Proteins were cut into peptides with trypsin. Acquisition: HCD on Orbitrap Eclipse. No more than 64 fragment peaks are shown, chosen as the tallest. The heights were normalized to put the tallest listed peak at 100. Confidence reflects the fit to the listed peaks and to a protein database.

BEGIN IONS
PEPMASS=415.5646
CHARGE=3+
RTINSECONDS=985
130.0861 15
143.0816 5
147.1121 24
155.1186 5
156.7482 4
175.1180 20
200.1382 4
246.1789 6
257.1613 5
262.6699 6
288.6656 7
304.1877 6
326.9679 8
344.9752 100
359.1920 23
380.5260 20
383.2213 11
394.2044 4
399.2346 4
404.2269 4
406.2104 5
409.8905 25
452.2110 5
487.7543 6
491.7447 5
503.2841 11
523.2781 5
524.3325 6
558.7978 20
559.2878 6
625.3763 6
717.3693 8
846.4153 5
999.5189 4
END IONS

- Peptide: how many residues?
  The peptide is 12 residues long.

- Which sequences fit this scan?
  KAAKEDVDAAVK, probability 99%

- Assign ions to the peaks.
  y1 +K 147.11
y2 +V 246.18
y5 +DAA 503.28
y7 +DV 717.37
y7^2 359.19
y8 +E 846.42
y9^2 +K 487.75
y10^2 +A 523.28
y11^2 +A 558.80
b2 +KA 200.14
b10 999.52
y1-NH3 130.09
b10-NH3^2 491.74
prec-NH3^3 409.89
internal AA 143.08